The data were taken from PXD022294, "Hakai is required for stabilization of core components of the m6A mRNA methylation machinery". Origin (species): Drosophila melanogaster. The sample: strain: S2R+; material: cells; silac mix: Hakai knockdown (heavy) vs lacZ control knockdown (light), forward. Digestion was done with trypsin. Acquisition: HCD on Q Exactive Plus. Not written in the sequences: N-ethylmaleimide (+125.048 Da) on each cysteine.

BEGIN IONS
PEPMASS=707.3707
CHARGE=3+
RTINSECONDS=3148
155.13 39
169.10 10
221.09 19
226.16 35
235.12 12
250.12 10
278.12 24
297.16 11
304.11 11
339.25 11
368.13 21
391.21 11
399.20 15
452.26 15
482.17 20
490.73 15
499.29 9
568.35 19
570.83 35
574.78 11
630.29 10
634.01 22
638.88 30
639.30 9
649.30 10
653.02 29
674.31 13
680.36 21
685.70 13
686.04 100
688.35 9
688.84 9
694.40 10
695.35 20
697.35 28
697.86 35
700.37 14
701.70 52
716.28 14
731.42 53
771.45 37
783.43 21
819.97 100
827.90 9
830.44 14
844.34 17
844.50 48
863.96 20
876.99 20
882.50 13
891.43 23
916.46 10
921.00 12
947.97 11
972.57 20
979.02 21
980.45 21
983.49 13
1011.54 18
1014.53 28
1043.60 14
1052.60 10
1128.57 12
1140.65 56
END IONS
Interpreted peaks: {"155.13": "y1", "226.16": "y2", "339.25": "y3", "568.35": "y5", "731.42": "y6", "844.50": "y7", "972.57": "y8", "1043.60": "y9", "1140.65": "y10", "570.83": "y10^2", "638.88": "y11^2", "771.45": "y13^2", "819.97": "y14^2", "876.99": "y15^2", "634.01": "y16^3", "979.02": "y17^2", "653.02": "y17^3", "221.09": "b2", "368.13": "b3", "482.17": "b4", "716.28": "b6", "844.34": "b7", "980.45": "b8", "490.73": "b8^2", "574.78": "b10^2", "695.35": "b12^2", "891.43": "b15^2", "947.97": "b16^2", "983.49": "b17^2", "694.40": "y12-NH3^2", "630.29": "b11-NH3^2", "686.04": "p-CH4SO^3", "701.70": "p-NH3^3", "169.10": "int PA", "235.12": "int PH", "297.16": "int PAQ", "499.29": "int PHQK[Label:13C(6)15N(2)]"}
Sequences that fit: {"YGM[Oxidation]NPHQK[Label:13C(6)15N(2)]PAQLYTQLAK[Label:13C(6)15N(2)]": "99%"}
Formula: C82[13C]12H146N22[15N]4O27S; Error: +2.2 ppm; Explained intensity: 71%; Cleavages seen: 16 of 17; Organism: Drosophila melanogaster; Neutral mass: 2119.090 Da